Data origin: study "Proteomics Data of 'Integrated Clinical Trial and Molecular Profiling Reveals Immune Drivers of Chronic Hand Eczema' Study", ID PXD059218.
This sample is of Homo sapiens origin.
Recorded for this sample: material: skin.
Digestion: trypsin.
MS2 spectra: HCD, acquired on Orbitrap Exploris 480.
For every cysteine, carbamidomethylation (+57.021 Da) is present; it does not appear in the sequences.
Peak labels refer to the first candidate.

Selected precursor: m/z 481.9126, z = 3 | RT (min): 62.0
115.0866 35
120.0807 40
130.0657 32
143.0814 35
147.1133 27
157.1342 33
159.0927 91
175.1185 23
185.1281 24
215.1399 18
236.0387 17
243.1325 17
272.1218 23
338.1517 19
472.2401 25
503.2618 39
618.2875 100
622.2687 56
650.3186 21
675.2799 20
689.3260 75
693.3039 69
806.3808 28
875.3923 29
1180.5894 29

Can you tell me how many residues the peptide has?
Residues: 13.

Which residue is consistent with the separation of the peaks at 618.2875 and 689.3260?
Gap: 71.0385 | Match: alanine (A) | Residue mass: 71.0371

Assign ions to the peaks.
mz,ion
175.1185,y1 +R
503.2618,y4 +EQA
618.2875,y5 +D
689.3260,y6 +A
875.3923,y7 +W
143.0814,b2 +AA
272.1218,b3 +E
115.0866,a2
157.1342,internal LA-CO
185.1281,internal LA
215.1399,internal EL-CO
243.1325,internal EL
159.0927,imm(W)

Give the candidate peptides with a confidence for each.
AAELLAWADEQAR 0.99

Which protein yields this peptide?
Three prime repair exonuclease 2 (TREX2, Q9BQ50), residues 205 to 217.

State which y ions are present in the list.
y1, y4, y5, y6 and y7.

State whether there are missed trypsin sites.
Count: 0.

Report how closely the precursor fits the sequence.
Using the theoretical m/z of 481.9124, one obtains an error of +0.4 ppm.